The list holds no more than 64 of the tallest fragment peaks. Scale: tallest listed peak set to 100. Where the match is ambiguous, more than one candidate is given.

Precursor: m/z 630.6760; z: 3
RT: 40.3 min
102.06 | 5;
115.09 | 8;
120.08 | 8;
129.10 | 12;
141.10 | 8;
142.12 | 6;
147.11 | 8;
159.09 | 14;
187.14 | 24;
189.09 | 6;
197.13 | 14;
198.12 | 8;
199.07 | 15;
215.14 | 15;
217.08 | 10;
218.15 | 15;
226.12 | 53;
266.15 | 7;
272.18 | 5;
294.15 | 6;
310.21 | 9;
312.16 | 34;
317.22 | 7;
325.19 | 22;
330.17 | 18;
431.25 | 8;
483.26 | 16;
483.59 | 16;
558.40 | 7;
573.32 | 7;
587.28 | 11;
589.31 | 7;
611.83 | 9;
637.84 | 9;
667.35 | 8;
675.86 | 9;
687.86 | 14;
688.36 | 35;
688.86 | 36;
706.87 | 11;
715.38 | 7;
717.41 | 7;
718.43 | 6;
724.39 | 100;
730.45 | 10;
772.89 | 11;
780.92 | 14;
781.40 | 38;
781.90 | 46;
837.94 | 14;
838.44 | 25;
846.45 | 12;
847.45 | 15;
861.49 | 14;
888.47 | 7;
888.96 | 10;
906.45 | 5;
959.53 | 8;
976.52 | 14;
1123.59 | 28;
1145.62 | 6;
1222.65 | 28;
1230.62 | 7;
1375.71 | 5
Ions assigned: {"a1+": 102.06, "imm(F)": 120.08, "y1-H2O+": 129.10, "y1+": 147.11, "a2+": 189.09, "b2-H2O+": 199.07, "b2+": 217.08, "y2+": 218.15, "b3-H2O+": 312.16, "y3+": 317.22, "PQV internal": 325.19, "b3+": 330.17, "y8++": 431.25, "y5+": 558.40, "PQVFD internal": 587.28, "y11++": 611.83, "y12-NH3++": 667.35, "y12++": 675.86, "y13-H2O++": 715.38, "y13++": 724.39, "y7+": 730.45, "y8+": 861.49, "y9+": 976.52, "y10+": 1123.59, "y11+": 1222.65}
Shortlist: {"ESLLPQVFDMGDKLVAK": 0.99}
Modifications: none
Share of listed intensity explained: 42%
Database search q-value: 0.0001
Protein: 5-formaminoimidazole-4-carboxamide-1-(beta)-D-ribofuranosyl 5'-monophosphate synthetase (purP, Q6LXH8)
Position in protein: 265-281
Precursor neutral mass: 1889.006 Da
Residues whose order the peaks leave open: E1-S2, G11-D12, K13-L14

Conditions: The study covers Nitratidesulfovibrio vulgaris str. Hildenborough and Methanococcus maripaludis S2. Experimental condition: treatment: monoculture; material: whole cells; medium: CCMA medium, anaerobic, 37 °C; time: stationary phase. Digestion of the proteins employed trypsin. The peptide ions were fragmented by HCD; the mass spectrometer was Orbitrap Exploris 480.